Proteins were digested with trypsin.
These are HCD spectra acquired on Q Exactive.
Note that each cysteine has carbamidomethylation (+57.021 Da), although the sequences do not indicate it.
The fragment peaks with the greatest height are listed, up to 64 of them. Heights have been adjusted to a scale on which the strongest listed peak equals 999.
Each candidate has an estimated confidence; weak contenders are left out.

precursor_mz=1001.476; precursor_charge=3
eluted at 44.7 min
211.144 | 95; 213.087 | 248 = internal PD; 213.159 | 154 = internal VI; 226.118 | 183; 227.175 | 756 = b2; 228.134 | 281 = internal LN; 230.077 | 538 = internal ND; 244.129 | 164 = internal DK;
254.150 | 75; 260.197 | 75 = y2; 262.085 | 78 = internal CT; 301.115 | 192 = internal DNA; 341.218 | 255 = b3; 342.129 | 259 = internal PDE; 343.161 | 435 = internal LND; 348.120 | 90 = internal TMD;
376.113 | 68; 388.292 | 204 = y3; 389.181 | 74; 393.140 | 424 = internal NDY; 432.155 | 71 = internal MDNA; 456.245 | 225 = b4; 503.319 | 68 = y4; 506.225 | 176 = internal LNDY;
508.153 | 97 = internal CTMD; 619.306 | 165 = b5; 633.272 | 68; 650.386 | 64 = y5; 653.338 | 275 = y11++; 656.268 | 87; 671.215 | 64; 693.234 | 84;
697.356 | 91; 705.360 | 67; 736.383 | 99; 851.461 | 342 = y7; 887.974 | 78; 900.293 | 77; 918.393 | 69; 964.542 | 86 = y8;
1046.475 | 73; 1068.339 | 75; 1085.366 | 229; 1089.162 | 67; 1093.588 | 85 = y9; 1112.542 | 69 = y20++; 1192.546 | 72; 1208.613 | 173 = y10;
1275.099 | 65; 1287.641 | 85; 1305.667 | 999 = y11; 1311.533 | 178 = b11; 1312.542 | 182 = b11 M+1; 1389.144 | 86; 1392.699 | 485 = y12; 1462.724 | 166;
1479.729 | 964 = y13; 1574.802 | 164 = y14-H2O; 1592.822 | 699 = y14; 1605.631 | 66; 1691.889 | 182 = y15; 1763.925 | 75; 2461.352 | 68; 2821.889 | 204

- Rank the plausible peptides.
  ILNDYCTMDNAVISSPDEINSFDKLK - confident

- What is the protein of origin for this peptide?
  ABC transporter, solute-binding protein (RIL182_01586, C7G847), residues 185 to 210.